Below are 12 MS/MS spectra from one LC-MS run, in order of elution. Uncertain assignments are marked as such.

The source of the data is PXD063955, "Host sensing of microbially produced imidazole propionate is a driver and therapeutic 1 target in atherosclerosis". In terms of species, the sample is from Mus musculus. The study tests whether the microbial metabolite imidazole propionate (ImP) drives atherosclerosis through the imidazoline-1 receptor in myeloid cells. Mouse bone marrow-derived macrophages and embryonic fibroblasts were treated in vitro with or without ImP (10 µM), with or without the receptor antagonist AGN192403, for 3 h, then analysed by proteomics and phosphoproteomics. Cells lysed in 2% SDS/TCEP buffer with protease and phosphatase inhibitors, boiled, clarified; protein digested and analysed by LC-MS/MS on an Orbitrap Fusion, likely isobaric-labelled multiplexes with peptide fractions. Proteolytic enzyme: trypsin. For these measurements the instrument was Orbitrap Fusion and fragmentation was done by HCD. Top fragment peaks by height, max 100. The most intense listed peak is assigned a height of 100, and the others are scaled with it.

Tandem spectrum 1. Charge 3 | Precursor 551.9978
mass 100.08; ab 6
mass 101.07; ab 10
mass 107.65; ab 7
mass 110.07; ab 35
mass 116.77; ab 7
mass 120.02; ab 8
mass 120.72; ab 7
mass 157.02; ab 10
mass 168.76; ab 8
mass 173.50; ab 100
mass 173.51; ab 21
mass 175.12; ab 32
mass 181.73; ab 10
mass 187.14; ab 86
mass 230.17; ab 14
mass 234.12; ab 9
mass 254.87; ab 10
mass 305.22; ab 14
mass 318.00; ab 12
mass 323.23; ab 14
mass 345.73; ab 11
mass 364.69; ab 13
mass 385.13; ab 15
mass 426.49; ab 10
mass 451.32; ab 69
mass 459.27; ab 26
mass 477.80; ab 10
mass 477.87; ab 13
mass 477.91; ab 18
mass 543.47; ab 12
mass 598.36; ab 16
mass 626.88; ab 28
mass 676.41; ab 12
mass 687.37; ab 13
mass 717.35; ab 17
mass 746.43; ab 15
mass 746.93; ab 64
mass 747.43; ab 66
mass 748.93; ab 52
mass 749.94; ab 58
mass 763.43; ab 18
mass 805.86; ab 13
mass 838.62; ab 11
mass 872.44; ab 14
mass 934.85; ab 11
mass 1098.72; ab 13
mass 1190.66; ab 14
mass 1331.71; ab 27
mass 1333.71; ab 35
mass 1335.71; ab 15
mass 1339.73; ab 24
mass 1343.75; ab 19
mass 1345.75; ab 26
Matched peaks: {"y(1)+ +R": 175.12, "y(4)+ +GVQ": 459.27, "y(6)+ +EE": 717.35, "b(5)++": 598.36, "b(6)++ +G": 626.88, "b(7)++ +V": 676.41, "imm. Q": 101.07, "cleaved tag": 305.22}
Peptide call: (tmtpro)-SLK(tmtpro)EEGVQR
Match probability: 0.70
Neutral mass: 1652.972 Da

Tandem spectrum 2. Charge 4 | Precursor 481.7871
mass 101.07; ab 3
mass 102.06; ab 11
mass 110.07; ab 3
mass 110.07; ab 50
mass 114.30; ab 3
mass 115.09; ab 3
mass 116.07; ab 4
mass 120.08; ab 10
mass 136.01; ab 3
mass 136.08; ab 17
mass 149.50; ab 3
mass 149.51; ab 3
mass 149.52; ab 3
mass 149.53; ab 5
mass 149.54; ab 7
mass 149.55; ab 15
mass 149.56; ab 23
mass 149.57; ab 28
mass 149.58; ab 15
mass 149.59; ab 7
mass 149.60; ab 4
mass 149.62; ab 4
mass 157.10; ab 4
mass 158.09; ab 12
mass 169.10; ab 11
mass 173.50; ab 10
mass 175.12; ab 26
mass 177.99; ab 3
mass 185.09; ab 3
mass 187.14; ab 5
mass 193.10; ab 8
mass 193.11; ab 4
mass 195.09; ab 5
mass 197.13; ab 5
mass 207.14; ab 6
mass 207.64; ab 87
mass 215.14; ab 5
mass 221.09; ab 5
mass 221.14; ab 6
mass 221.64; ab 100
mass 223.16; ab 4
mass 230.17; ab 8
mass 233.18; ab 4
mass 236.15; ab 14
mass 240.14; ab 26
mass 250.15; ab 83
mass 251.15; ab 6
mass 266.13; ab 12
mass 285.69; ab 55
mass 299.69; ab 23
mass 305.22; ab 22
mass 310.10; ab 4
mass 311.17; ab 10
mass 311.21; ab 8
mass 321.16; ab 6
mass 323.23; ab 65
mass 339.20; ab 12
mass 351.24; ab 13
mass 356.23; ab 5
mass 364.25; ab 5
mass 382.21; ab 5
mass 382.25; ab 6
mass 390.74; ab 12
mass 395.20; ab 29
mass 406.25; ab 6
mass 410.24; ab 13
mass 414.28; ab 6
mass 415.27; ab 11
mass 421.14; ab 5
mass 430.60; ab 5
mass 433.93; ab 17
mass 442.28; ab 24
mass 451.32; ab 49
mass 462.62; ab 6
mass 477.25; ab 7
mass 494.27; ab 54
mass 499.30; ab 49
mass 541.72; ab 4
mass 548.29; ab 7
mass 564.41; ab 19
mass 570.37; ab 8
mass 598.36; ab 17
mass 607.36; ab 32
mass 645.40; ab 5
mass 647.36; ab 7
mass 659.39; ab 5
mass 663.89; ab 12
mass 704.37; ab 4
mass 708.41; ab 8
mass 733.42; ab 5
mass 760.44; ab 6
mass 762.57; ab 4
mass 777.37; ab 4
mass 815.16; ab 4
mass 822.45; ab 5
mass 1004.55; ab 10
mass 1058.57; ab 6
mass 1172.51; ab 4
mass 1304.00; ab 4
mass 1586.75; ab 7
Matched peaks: no assignments
Peptide call: not identified
Neutral mass: 1923.119 Da

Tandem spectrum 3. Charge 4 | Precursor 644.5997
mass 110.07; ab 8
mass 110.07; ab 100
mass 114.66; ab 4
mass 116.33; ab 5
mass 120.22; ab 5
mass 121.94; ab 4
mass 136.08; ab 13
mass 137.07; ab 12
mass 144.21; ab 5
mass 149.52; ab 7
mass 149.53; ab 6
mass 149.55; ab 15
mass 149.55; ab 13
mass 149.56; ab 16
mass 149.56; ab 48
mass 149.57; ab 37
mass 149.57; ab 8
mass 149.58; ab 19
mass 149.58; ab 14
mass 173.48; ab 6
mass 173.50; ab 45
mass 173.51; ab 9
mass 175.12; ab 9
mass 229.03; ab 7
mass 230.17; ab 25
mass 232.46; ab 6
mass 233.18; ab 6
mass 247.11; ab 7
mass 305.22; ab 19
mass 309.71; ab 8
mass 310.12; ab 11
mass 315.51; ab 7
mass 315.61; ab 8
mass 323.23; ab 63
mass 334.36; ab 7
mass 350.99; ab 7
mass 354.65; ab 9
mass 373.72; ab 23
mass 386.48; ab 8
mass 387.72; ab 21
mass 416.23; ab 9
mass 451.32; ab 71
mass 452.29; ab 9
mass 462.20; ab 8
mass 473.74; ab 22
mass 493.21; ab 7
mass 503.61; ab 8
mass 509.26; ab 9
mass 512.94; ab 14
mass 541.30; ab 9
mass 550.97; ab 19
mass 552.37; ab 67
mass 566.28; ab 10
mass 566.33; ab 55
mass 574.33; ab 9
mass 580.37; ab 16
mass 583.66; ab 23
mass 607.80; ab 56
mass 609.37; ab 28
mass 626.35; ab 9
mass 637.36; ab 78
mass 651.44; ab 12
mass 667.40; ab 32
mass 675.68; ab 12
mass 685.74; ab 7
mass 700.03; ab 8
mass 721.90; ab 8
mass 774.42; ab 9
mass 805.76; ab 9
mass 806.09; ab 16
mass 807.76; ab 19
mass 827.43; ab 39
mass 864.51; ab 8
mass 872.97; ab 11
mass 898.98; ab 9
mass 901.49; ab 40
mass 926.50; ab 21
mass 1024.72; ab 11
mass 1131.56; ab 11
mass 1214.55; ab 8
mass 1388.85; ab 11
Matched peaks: no assignments
Peptide call: unknown
Neutral mass: 2574.370 Da

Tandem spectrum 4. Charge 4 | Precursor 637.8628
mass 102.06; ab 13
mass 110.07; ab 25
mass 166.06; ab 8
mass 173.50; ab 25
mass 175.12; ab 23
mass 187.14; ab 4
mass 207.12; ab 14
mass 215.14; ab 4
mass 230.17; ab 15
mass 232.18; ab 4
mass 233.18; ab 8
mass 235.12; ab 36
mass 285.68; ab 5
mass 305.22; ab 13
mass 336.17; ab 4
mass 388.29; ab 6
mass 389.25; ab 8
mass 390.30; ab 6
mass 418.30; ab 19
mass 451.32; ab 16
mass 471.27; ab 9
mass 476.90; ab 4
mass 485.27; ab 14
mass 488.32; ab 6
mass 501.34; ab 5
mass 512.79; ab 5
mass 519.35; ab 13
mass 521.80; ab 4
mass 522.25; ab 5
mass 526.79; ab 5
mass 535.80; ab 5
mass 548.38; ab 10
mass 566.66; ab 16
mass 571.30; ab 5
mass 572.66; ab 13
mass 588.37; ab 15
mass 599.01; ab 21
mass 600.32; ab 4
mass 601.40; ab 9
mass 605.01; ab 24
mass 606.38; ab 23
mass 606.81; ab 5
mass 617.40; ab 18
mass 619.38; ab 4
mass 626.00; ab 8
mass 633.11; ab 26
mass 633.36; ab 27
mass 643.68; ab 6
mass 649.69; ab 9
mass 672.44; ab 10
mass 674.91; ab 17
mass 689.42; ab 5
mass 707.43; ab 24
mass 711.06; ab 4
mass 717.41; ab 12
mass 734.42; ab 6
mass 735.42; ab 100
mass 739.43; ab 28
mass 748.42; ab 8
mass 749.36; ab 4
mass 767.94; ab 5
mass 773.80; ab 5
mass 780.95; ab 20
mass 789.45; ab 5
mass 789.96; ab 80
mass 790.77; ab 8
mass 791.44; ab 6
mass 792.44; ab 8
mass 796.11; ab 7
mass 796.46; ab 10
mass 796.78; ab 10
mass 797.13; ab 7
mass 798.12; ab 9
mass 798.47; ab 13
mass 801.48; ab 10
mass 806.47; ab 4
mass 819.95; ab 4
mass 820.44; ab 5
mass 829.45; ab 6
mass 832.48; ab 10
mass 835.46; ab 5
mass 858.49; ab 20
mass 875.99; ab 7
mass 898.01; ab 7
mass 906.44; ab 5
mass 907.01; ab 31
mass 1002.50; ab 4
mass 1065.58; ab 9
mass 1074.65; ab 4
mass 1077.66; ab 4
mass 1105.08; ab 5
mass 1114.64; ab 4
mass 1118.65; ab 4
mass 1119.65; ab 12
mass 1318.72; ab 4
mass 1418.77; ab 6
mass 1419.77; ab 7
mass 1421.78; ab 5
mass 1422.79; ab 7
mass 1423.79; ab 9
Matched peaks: no assignments
Peptide call: unassigned
Neutral mass: 2547.422 Da
Several fragments fit a peptide of similar m/z: (tmtpro)-LTSEPHTEDK(tmtpro)EALVTIR (4+), giving y(1)+ 175.12, y(3)+ 389.25, y(4)+ 488.32, b(2)+ 519.35, y(5)+ 601.40, b(3)+ 606.38, y(6)+ 672.44, b(4)+ 735.42, y(7)+ 801.48, b(5)+ 832.48

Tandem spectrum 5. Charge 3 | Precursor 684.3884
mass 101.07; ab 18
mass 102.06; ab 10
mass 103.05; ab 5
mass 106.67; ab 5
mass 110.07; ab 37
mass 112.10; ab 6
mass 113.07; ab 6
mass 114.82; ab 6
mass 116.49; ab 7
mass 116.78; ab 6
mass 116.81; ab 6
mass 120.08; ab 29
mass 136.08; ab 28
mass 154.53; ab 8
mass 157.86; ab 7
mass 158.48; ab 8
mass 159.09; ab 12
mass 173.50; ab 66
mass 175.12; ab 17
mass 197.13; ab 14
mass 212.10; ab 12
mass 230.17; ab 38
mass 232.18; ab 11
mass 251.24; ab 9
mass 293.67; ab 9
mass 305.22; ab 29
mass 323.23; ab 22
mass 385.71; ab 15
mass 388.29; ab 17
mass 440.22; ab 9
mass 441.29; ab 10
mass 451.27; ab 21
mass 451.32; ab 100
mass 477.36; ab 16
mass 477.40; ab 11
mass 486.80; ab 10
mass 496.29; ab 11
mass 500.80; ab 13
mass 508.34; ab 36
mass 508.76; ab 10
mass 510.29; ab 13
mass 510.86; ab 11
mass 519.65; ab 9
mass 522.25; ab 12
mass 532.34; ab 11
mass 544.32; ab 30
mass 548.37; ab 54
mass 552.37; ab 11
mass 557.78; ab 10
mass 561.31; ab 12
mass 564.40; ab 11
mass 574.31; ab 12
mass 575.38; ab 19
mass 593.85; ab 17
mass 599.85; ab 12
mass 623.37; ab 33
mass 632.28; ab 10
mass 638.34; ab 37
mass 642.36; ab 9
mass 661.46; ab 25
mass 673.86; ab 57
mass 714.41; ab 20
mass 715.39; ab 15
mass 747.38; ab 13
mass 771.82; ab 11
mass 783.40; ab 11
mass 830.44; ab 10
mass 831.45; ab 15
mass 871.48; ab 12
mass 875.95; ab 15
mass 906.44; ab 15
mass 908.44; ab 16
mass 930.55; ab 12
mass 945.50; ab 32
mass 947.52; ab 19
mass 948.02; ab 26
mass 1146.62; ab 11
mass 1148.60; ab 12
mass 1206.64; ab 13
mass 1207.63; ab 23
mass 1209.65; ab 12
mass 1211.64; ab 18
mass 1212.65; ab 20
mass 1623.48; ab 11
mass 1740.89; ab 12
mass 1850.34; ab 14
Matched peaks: no assignments
Peptide call: no reliable match
Neutral mass: 2050.143 Da

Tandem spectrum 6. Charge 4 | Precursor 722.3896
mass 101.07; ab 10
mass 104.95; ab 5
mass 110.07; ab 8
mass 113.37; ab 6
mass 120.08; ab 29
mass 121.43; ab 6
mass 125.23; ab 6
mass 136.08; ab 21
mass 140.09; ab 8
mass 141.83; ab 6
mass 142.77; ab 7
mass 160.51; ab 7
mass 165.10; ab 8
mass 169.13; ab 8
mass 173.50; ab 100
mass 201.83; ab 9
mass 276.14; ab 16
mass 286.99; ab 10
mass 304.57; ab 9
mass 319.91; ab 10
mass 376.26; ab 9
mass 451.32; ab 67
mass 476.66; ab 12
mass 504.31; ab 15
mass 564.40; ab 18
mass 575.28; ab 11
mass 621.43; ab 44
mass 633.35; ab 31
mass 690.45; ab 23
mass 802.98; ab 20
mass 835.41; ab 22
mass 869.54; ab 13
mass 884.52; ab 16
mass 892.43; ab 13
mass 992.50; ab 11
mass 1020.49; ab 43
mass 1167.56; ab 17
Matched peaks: no assignments
Peptide call: no confident match
Neutral mass: 2885.529 Da
Several fragments fit a peptide of similar m/z: (tmtpro)-AGAESDGQFQFTGIK(tmtpro) (3+), giving y(1)+ 451.32, b(3)+ 504.31, y(2)+ 564.40, y(3)+ 621.43, b(4)+ 633.35, b(6)+ 835.41, y(5)+ 869.54, b(7)+ 892.43, b(8)+ 1020.49, b(9)+ 1167.56

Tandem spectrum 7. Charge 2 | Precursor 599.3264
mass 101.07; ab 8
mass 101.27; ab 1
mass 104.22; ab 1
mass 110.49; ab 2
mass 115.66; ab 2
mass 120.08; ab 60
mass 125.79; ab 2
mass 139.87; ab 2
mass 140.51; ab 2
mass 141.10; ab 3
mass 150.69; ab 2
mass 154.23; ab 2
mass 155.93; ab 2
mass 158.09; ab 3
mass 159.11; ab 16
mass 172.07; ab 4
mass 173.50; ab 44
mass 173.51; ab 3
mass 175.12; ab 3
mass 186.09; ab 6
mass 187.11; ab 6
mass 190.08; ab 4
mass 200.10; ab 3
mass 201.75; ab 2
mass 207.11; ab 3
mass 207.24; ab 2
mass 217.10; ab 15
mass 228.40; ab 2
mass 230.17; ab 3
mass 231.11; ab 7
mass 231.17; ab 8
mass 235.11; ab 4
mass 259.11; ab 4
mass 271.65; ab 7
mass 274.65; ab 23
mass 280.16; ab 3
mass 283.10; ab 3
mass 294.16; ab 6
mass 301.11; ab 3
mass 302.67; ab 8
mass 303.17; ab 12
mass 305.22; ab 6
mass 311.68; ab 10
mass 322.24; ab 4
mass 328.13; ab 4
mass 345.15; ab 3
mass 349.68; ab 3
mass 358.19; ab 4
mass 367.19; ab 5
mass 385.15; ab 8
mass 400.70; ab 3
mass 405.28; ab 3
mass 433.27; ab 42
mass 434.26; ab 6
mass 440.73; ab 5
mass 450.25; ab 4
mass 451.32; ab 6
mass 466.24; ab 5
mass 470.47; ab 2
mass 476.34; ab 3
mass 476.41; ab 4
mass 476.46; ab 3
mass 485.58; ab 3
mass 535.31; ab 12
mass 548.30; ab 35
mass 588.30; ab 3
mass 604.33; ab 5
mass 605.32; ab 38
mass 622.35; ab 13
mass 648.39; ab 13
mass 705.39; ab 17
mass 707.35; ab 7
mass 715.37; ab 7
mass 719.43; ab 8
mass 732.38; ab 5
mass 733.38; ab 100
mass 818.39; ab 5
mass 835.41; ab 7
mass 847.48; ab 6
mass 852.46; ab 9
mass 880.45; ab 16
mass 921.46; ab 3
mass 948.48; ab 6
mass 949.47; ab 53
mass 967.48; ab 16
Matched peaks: no assignments
Peptide call: no peptide assigned
Neutral mass: 1196.638 Da

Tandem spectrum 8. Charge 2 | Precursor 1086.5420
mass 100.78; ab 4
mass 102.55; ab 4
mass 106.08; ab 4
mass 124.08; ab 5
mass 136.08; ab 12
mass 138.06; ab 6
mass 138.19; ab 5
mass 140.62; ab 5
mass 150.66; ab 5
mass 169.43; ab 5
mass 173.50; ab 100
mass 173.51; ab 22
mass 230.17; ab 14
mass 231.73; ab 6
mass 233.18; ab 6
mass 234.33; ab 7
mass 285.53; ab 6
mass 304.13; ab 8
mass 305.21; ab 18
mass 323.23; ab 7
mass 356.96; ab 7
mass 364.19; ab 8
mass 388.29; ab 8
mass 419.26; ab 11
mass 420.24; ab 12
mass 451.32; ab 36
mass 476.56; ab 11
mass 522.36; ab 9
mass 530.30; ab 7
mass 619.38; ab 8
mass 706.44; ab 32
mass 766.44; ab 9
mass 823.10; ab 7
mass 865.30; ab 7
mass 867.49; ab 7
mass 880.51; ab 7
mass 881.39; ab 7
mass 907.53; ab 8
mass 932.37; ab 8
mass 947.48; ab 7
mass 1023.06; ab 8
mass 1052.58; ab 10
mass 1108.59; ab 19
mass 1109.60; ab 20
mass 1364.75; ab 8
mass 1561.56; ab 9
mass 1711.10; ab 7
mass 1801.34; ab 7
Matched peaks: no assignments
Peptide call: unknown
Neutral mass: 2171.069 Da

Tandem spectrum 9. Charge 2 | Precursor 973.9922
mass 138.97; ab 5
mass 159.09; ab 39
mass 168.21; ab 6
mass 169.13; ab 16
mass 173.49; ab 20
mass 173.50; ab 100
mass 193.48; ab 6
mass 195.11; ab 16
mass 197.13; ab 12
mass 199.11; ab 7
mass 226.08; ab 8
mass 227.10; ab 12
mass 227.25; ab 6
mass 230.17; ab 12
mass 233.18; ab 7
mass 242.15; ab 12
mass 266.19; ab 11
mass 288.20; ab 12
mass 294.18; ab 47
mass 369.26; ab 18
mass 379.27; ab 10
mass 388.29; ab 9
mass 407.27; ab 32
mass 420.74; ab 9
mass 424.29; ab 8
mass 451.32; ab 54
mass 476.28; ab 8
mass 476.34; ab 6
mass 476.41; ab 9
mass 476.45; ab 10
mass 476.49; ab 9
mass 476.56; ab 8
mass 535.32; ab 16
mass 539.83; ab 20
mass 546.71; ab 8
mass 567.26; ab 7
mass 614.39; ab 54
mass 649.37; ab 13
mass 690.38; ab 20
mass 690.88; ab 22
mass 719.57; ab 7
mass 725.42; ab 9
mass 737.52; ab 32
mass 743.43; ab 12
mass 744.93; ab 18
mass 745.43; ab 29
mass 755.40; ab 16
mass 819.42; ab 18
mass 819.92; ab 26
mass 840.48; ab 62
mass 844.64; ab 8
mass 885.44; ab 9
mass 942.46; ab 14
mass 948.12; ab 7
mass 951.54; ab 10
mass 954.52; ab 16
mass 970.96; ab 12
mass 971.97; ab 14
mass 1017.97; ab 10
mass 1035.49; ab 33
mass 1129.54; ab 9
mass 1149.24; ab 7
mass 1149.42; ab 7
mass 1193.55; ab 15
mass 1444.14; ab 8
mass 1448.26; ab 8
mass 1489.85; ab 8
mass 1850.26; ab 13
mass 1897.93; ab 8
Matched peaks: no assignments
Peptide call: unidentified
Neutral mass: 1945.970 Da

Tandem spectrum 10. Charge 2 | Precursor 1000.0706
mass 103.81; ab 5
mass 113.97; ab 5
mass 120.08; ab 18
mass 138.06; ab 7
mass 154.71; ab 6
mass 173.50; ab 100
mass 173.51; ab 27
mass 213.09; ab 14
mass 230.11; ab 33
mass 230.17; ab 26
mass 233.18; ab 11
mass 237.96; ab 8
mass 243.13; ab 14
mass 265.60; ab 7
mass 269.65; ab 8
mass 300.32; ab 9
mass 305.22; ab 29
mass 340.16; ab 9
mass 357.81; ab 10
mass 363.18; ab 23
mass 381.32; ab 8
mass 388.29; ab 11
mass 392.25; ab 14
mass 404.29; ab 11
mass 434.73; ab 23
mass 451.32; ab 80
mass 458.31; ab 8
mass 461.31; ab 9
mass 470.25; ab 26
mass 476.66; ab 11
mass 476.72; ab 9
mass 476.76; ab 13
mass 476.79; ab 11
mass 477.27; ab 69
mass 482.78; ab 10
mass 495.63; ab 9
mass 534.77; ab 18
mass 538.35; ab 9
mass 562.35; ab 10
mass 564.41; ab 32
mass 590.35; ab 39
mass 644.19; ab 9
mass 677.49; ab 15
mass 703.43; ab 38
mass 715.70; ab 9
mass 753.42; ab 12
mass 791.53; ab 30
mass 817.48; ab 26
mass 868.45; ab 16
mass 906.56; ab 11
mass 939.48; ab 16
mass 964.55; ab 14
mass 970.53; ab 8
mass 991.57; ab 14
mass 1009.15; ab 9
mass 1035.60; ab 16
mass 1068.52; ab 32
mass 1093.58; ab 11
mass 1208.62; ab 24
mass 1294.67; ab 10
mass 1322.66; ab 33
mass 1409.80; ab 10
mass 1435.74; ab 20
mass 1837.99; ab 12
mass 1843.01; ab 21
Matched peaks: {"y(1)+ +K(tmtpro)": 451.32, "y(2)+ +L": 564.41, "y(3)+ +L": 677.49, "b(1)+ +(tmtpro)-V": 404.29, "b(2)+ +G": 461.31, "b(10)+": 1322.66, "b(11)+ +L": 1435.74, "a(10)+": 1294.67, "p-NH3++": 991.57, "cleaved tag": 305.22}
Peptide call: (tmtpro)-VGNADVPDYSLLK(tmtpro)
Match probability: 0.55
Neutral mass: 1998.127 Da

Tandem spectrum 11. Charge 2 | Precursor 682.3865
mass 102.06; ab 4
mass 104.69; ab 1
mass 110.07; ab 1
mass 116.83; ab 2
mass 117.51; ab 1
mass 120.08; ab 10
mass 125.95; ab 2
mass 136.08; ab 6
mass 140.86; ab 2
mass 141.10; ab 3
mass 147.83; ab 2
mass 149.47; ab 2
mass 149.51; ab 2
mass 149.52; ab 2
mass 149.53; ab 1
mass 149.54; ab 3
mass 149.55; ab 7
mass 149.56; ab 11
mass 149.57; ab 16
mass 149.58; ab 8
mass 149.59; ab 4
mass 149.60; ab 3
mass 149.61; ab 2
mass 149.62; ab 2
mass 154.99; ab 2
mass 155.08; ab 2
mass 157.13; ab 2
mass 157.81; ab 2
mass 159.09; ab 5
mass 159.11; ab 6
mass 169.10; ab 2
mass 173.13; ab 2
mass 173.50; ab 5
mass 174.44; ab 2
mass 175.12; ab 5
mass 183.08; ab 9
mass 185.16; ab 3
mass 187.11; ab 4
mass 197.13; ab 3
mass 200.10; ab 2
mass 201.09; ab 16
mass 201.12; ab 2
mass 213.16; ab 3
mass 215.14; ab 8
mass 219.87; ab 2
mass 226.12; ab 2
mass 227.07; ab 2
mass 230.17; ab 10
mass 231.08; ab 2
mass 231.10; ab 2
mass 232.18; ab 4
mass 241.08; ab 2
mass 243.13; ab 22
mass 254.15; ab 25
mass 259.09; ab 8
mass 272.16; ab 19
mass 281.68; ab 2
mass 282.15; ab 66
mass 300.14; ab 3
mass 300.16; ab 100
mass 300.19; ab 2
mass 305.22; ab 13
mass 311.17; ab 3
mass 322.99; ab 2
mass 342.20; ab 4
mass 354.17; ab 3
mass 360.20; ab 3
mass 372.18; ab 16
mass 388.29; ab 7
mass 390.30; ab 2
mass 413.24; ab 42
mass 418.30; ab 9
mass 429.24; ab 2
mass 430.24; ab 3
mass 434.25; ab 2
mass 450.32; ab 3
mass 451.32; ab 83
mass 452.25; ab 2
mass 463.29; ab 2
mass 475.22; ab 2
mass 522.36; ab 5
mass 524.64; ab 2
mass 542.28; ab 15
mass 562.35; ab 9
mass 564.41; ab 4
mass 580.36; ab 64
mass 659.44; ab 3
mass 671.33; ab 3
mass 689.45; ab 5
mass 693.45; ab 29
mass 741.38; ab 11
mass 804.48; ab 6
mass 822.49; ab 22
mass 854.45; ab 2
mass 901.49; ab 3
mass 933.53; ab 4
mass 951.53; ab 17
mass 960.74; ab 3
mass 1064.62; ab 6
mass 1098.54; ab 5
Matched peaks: {"y(1)+ +K(tmtpro)": 451.32, "y(2)+ +E": 580.36, "y(3)+ +L": 693.45, "b(2)+ +(ac)-SA": 201.09, "b(5)+ +WQR": 671.33, "y(2)-H2O+": 562.35, "b(2)-H2O+": 183.08, "a(1)+": 102.06, "int(AWQR)": 542.28, "imm. W": 159.09, "cleaved tag": 305.22}
Peptide call: (ac)-SAWQRLEK(tmtpro)
Match probability: 0.35
Neutral mass: 1362.758 Da

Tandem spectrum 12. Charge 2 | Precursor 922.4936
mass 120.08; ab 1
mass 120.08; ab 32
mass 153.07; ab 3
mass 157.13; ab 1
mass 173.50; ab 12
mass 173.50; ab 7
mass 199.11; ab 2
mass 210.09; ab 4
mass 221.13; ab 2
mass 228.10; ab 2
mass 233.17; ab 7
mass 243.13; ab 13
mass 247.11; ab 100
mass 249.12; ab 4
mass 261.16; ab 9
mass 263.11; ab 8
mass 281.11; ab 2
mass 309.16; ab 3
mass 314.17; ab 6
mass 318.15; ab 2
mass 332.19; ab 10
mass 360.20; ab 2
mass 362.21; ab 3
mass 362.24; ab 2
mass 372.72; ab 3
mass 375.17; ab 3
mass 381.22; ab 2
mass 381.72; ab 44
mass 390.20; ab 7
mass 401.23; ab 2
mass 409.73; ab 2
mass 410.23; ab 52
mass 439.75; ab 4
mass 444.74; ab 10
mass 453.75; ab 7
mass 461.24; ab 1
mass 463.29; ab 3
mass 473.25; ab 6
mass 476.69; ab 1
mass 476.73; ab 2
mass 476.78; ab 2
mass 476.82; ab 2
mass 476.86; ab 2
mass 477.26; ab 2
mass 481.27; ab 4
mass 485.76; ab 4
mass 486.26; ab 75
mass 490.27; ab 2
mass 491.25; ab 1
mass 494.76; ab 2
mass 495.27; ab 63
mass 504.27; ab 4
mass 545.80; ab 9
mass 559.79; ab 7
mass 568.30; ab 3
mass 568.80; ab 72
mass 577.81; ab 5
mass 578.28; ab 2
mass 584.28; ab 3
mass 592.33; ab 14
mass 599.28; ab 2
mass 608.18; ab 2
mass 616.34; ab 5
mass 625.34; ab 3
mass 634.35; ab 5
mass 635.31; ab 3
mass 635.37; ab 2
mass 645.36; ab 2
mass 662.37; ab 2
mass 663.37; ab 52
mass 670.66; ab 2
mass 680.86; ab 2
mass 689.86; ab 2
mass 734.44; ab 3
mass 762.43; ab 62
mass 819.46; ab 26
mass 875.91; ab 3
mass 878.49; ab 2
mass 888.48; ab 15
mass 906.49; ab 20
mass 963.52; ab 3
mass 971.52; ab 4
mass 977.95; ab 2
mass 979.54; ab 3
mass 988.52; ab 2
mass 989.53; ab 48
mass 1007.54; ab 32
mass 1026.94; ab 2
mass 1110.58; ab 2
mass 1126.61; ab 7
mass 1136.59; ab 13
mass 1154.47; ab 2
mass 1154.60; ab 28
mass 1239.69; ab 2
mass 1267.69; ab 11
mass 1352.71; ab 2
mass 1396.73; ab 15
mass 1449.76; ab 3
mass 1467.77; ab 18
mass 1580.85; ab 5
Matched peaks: no assignments
Peptide call: not identified
Neutral mass: 1842.973 Da